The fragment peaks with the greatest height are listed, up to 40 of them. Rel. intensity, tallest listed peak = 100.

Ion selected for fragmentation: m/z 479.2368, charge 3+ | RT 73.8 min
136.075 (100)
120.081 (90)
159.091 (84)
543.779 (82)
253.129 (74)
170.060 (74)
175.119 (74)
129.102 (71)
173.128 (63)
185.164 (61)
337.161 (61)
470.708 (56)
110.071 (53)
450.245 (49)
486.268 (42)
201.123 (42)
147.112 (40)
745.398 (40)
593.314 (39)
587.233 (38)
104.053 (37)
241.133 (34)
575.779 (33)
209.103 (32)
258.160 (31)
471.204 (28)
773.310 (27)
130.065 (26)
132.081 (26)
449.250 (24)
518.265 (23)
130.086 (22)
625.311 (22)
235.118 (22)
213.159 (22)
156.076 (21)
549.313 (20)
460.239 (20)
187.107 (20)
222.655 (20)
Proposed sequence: WVDLTM(ox)DDIRR [secure, 99%]
Monoisotopic mass: 1434.6925 Da
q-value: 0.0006
From protein: Phosphatidylinositol transfer protein alpha isoform (Pitpna, P53810)
Location: 236-246
Protein's organism: Mus musculus
Precursor neutral mass: 1434.689 Da
Annotation:
  159.09 imm(W)
  543.78 y9-CH4SO++
  175.12 y1
  486.27 y8-CH4SO++
  593.31 y10-CH4SO++
  104.05 imm(M)
  575.78 y9++
  258.16 a2
  518.27 y8++
  625.31 y10++
  222.66 y3++

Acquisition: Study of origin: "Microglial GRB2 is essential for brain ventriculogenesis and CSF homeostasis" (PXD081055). The sample was sourced from Mus musculus. Proteins were proteolysed with trypsin. Recorded with HCD fragmentation (instrument: Q Exactive Plus).